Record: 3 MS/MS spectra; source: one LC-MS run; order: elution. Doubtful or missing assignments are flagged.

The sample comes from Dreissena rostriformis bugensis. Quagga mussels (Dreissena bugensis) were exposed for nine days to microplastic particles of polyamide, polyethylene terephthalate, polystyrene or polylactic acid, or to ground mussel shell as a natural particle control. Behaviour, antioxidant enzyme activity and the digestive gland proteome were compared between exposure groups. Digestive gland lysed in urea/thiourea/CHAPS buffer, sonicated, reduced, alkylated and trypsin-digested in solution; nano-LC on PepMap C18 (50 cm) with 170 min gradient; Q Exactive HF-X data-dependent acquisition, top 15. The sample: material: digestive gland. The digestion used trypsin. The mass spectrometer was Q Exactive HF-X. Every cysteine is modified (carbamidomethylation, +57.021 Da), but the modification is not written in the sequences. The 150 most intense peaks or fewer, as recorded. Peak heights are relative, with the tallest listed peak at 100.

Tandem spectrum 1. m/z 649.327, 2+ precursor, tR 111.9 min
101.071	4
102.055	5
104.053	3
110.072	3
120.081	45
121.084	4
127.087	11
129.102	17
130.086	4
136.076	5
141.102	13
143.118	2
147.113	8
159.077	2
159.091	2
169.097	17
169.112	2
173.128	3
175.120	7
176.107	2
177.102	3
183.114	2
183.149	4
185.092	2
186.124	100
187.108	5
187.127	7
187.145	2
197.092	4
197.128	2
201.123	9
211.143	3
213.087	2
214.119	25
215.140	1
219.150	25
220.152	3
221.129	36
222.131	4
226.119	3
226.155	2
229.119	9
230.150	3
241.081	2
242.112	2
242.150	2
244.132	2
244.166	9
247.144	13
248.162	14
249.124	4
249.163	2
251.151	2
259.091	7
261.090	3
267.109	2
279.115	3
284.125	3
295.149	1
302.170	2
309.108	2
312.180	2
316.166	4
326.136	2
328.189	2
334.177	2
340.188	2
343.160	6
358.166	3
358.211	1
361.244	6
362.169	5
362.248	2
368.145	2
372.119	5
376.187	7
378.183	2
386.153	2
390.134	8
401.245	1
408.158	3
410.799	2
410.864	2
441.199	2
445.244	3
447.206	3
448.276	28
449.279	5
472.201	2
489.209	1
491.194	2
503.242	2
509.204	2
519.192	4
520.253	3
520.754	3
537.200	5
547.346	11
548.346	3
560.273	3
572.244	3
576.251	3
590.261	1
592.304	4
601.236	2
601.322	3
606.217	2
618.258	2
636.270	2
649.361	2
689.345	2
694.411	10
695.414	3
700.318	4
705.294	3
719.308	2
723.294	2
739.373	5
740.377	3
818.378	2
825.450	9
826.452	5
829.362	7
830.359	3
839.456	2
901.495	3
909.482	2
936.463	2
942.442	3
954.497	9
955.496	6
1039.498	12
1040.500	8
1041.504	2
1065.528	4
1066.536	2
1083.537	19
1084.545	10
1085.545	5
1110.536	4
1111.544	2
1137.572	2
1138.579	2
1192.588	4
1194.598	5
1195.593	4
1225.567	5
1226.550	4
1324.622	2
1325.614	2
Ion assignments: 147.113 is y1, 248.162 is y2, 361.244 is y3, 448.276 is y4, 547.346 is y5, 694.411 is y6, 825.450 is y7, 954.497 is y8, 1083.537 is y9, 214.119 is b2, 343.160 is b3, 472.201 is b4, 129.102 is y1-18, 130.086 is y1-17, 230.150 is y2-18, 1065.528 is y9-18, 197.092 is b2-17, 326.136 is b3-17, 186.124 is a2, 169.097 is int VS-18, 173.128 is int SI-28, 183.114 is int SI-18, 187.108 is int VS, 187.145 is int IT-28, 197.128 is int IT-18, 201.123 is int SI, 215.140 is int IT, 219.150 is int FV-28, 229.119 is int VE, 241.081 is int EE-18, 247.144 is int FV, 259.091 is int EE, 261.090 is int EM, 279.115 is int MF, 302.170 is int SIT, 316.166 is int FVS-18, 334.177 is int FVS, 372.119 is int EEM-18, 378.183 is int MFV, 390.134 is int EEM, 408.158 is int EMF, 537.200 is int EEMF, 102.055 is imm(E), 104.053 is imm(M), 120.081 is imm(F), 121.084 is imm(F)+i, 187.127 is a2+i, 220.152 is int FV-28+i, 249.163 is y2+i, 362.248 is y3+i, 449.279 is y4+i, 548.346 is y5+i, 695.414 is y6+i, 826.452 is y7+i, 955.496 is y8+i, 1066.536 is y9-18+i, 1084.545 is y9+i, 1085.545 is y9+2i
Best hit: NVEEMFVSITK selected as M+1
Assignment confidence: 0.99
Other candidates: n/a

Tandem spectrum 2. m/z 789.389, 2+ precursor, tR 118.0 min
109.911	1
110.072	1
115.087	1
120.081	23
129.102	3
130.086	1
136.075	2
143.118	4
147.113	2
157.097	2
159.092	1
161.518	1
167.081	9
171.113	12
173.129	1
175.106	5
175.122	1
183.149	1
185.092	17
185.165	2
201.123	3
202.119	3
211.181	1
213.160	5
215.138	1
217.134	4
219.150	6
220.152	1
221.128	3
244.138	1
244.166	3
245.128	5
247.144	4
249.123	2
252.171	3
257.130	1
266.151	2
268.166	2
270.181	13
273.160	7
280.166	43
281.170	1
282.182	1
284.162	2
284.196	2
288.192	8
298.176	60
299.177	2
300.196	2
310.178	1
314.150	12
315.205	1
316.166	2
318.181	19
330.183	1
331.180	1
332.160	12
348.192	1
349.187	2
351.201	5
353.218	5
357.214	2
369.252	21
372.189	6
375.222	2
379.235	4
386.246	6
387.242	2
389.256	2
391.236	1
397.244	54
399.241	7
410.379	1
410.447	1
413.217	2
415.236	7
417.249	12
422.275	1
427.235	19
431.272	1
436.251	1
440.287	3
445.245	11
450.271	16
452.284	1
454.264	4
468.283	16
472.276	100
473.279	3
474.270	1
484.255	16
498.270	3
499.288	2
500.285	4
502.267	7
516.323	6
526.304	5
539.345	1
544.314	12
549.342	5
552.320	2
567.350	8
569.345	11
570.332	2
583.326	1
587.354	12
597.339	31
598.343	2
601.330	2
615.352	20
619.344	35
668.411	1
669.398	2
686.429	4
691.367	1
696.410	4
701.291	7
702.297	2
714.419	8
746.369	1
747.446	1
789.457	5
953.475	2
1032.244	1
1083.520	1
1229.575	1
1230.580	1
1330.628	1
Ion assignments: 147.113 is y1, 244.166 is y2, 391.236 is y3, 953.475 is y8, 1229.575 is y10, 1330.628 is y11, 247.144 is b2, 348.192 is b3, 129.102 is y1-18, 130.086 is y1-17, 330.183 is b3-18, 219.150 is a2, 120.081 is imm(F), 220.152 is a2+i, 1230.580 is y10+i
Best hit: VFTFEDFGKDFPK selected as M+1
Assignment confidence: 0.25
Other candidates: n/a

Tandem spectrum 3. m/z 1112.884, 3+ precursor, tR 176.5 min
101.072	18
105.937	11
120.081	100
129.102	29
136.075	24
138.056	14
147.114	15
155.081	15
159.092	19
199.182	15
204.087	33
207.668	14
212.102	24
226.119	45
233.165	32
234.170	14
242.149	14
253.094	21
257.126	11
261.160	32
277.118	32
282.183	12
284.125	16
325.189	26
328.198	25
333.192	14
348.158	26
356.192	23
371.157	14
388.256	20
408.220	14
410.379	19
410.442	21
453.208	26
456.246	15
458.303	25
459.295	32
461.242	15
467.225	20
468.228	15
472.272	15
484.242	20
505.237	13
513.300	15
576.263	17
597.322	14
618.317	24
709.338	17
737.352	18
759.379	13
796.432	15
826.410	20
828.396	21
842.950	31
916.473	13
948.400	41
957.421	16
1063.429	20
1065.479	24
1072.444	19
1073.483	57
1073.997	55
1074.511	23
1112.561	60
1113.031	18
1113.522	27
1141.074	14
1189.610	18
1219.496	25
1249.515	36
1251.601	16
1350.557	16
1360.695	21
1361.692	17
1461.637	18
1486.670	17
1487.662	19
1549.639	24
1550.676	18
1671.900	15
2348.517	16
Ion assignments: 147.114 is y1, 388.256 is y3, 459.295 is y4, 842.950 is y16^2, 916.473 is y17^2, 253.094 is b2, 453.208 is b4, 957.421 is b8, 1072.444 is b9, 129.102 is y1-18, 1486.670 is b13-18, 325.189 is int PQV, 101.072 is imm(Q), 120.081 is imm(F), 1487.662 is b13-18+i
Best hit: DHLSPMFEDFLATFPQVSGDSVQNTLAIQK selected as M+1
Assignment confidence: 0.90
Other candidates: n/a